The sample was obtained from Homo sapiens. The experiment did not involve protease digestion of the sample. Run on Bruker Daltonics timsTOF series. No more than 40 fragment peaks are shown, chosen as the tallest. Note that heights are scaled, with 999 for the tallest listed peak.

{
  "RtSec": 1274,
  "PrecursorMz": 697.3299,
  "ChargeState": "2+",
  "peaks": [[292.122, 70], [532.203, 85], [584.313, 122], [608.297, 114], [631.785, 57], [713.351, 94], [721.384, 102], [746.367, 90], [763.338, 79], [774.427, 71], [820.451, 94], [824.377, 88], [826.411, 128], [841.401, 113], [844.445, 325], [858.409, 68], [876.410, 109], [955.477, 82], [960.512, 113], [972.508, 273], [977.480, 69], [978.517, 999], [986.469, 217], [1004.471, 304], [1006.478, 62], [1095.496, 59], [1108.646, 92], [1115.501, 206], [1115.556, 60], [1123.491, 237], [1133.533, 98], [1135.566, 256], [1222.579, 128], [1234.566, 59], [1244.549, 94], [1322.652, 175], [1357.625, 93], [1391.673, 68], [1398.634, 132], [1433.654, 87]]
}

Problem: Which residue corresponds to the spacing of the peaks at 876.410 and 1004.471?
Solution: Observed 128.061, residue mass 128.059, matched to glutamine (Q).

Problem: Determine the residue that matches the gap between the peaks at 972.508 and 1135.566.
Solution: The two peaks differ by 163.058; this matches tyrosine (Y), residue mass 163.063.

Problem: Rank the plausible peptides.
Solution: EEYQGRLQEEL [almost certain, 99%]

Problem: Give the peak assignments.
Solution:
- b4-H2O, 532.203
- b10++, 631.785
- b6, 763.338
- y7, 844.445
- b7-H2O, 858.409
- b7, 876.410
- y8-NH3, 955.477
- y8, 972.508
- b8-H2O, 986.469
- b8, 1004.471
- b9-H2O, 1115.501
- b9, 1133.533
- y9, 1135.566
- b10-H2O, 1244.549